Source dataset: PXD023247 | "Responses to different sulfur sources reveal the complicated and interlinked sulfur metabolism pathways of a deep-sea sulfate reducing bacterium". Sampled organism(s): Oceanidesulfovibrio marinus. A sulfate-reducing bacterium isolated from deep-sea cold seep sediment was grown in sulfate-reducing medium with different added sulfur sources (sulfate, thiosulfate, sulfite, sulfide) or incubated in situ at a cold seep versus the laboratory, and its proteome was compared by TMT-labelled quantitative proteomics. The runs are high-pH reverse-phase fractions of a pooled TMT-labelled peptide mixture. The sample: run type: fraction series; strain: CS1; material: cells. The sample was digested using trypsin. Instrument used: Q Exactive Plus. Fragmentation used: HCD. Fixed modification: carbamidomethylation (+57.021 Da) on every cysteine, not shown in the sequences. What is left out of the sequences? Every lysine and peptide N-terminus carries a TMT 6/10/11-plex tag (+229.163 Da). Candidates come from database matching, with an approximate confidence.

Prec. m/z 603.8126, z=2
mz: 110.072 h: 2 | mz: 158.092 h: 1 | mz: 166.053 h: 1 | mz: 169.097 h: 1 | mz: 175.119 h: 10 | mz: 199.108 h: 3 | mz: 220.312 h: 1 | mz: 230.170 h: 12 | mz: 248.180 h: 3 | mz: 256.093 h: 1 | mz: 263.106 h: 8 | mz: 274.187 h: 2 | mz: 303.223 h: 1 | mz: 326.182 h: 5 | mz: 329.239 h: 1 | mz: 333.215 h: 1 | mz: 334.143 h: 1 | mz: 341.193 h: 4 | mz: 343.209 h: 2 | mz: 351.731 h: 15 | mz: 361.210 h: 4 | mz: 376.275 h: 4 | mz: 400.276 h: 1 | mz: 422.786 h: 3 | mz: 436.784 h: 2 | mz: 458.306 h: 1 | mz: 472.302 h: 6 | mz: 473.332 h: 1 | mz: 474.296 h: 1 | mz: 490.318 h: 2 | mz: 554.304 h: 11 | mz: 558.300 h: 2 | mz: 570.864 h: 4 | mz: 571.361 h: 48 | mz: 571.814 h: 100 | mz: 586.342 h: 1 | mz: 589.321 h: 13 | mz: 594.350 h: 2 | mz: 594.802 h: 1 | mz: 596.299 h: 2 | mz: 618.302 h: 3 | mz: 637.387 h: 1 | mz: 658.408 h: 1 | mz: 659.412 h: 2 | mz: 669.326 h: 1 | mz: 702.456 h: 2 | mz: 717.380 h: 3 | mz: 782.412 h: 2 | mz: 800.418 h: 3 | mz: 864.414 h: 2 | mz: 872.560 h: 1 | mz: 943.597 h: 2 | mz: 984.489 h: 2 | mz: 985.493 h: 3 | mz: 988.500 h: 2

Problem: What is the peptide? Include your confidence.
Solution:
#1 MLDAGM(+15.99)PAR	confident

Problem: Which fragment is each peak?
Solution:
y(1)+ 175.119
y(3)+ 343.209
y(6)+ 618.302
b(1)+ 361.210
b(2)+ 474.296
b(3)+ 589.321
b(5)+ 717.380
b(6)+ 864.414
y(1)-NH3+ 158.092
y(3)-NH3+ 326.182
y(6)-CH4SO+ 554.304
y(7)-CH4SO+ 669.326
y(8)-CH4SO+ 782.412
b(6)-CH4SO+ 800.418
a(1)+ 333.215
parent-CH4SO++ 571.814
parent-H2O++ 594.802
tag ion 230.170